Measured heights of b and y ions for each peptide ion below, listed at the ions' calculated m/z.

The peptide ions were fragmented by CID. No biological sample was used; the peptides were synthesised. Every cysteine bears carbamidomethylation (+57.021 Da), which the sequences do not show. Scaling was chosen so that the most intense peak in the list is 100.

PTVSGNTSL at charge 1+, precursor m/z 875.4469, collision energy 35
Masse 298.18, Int. 19 b3
Masse 320.18, Int. 6 y3
Masse 385.21, Int. 26 b4
Masse 434.22, Int. 4 y4
Masse 442.23, Int. 15 b5
Masse 491.25, Int. 9 y5
Masse 556.27, Int. 79 b6
Masse 578.28, Int. 100 y6
Masse 657.32, Int. 85 b7
Masse 677.35, Int. 87 y7
Masse 744.35, Int. 64 b8
Masse 778.39, Int. 17 y8

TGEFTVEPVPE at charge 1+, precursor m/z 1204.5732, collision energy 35
Masse 435.19, Int. 2 b4
Masse 441.23, Int. 6 y4
Masse 536.24, Int. 1 b5
Masse 570.28, Int. 9 y5
Masse 635.30, Int. 5 b6
Masse 669.35, Int. 2 y6
Masse 764.35, Int. 21 b7
Masse 770.39, Int. 2 y7
Masse 861.40, Int. 4 b8
Masse 917.46, Int. 3 y8
Masse 960.47, Int. 100 b9
Masse 1057.52, Int. 3 b10

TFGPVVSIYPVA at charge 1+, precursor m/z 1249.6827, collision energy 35
Masse 449.24, Int. 6 y4
Masse 502.27, Int. 6 b5
Masse 601.33, Int. 15 b6
Masse 649.36, Int. 9 y6
Masse 688.37, Int. 8 b7
Masse 748.42, Int. 17 y7
Masse 801.45, Int. 32 b8
Masse 847.49, Int. 30 y8
Masse 944.55, Int. 6 y9
Masse 964.51, Int. 100 b9
Masse 1001.57, Int. 28 y10
Masse 1061.57, Int. 9 b10
Masse 1160.64, Int. 62 b11

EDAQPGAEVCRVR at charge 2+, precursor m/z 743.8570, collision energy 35
Masse 522.27, Int. 11 y9++
Masse 586.30, Int. 2 y10++
Masse 598.25, Int. 2 b6
Masse 621.82, Int. 100 y11++
Masse 679.34, Int. 11 y12++
Masse 689.39, Int. 3 y5
Masse 1043.54, Int. 3 y9
Masse 1312.59, Int. 2 b12

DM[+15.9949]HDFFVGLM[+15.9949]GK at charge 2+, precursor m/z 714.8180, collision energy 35
Masse 351.17, Int. 9 y3
Masse 400.13, Int. 12 b3
Masse 457.74, Int. 12 y8++
Masse 464.25, Int. 3 y4
Masse 515.16, Int. 21 b4
Masse 521.28, Int. 44 y5
Masse 583.79, Int. 100 y10++
Masse 620.34, Int. 26 y6
Masse 641.77, Int. 9 b11++
Masse 657.30, Int. 94 y11++
Masse 662.22, Int. 21 b5
Masse 767.41, Int. 26 y7
Masse 809.29, Int. 18 b6
Masse 908.36, Int. 32 b7
Masse 914.48, Int. 38 y8
Masse 965.38, Int. 9 b8
Masse 1029.51, Int. 35 y9
Masse 1078.47, Int. 12 b9
Masse 1166.57, Int. 12 y10
Masse 1225.50, Int. 6 b10